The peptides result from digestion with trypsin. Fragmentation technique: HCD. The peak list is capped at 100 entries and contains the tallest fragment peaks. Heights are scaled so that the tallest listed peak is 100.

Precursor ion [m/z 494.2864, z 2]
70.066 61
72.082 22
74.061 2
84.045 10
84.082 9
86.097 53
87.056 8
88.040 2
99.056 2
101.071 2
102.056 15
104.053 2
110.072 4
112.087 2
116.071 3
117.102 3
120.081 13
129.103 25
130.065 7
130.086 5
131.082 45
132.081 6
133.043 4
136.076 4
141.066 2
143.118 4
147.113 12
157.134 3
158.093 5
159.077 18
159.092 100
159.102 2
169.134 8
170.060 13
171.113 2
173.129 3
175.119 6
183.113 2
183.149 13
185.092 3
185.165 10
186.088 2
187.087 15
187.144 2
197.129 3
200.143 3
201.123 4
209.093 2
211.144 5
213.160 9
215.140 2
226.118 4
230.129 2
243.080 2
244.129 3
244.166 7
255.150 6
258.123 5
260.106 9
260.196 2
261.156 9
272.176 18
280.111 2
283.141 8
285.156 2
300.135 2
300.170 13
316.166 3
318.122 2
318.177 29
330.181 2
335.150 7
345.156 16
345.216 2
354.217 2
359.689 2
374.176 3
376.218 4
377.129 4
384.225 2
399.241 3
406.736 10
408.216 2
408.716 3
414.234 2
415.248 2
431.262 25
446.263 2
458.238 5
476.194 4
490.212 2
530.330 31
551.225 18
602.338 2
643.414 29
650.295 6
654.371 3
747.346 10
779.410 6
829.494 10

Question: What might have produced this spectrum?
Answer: SAWLVIGNK
Certainty: very strong
Alternatives: n/a

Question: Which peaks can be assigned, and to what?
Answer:
immonium V	72.08
immonium K-NH3	84.08
immonium L/I	86.10
immonium N	87.06
y1-H2O+	129.10
y1-NH3+	130.09
a2+	131.08
b2-H2O+	141.07
IG-CO internal	143.12
y1+	147.11
b2+	159.08
immonium W	159.09
IG internal	171.11
LV-CO internal	185.17
LV internal	213.16
AW-CO internal	230.13
y2-NH3+	244.13
AW internal	258.12
y2+	261.16
WL-CO internal	272.18
IGN internal	285.16
WL internal	300.17
y3+	318.18
b3+	345.16
VIGN internal	384.23
WLV internal	399.24
y7-NH3++	406.74
y4-NH3+	414.23
y7++	415.25
y4+	431.26
b4+	458.24
y5+	530.33
y6+	643.41
y7+	829.49

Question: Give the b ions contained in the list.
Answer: b2, b3 and b4.

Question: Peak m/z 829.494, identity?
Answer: The peak at m/z 829.494 is y7+: the last 7 residues (WLVIGNK), charge 1+.

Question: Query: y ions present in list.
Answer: y1, y2, y3, y4, y5, y6 and y7.

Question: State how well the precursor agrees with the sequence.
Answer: The m/z calculates to 494.2847, so the error is +3.4 ppm.